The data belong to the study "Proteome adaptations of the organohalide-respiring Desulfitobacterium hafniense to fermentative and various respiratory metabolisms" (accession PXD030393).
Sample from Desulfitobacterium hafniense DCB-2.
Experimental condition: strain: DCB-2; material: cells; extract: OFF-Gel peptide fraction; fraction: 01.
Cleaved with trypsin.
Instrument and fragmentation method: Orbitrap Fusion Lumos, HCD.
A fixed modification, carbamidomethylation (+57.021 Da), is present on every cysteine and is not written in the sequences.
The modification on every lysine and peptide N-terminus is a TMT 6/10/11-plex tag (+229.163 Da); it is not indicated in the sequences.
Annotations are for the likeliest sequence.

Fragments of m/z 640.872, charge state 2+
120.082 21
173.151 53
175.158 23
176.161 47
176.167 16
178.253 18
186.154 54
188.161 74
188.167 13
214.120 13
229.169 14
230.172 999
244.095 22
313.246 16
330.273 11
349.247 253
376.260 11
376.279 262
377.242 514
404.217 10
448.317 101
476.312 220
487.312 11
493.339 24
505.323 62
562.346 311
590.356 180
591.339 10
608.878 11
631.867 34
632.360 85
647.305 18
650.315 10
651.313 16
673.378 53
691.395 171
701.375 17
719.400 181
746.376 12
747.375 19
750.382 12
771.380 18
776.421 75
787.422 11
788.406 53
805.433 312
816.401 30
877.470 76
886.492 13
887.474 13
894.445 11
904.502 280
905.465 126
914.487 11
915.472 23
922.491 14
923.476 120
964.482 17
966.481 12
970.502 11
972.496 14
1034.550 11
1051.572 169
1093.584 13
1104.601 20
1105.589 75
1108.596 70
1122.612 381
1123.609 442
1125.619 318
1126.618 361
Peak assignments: 120.08 Imm-F | 214.12 internal VN | 230.17 whole tag | 244.10 internal NE | 349.25 a1 | 376.28 y1 | 377.24 b1 | 448.32 a2 | 476.31 b2 | 487.31 y2-H2O | 505.32 y2 | 562.35 y3 | 590.36 b3 | 631.87 precursor-H2O^2 | 632.36 precursor-NH3^2 | 673.38 y4-H2O | 691.40 y4 | 719.40 b4 | 776.42 b5 | 787.42 y5-H2O | 788.41 y5-NH3 | 805.43 y5 | 877.47 a6 | 886.49 y6-H2O | 887.47 y6-NH3 | 904.50 y6 | 905.47 b6
Putative peptide: FVNEGEK
ID confidence: confident
Molecular formula: C52[13C]8H95N11[15N]2O17
Calculated mass: 1279.7178 Da
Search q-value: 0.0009
From protein: Elongation factor P (efp, B8FQ76)
Neutral mass: 1279.729 Da
Stretches of unproven order: none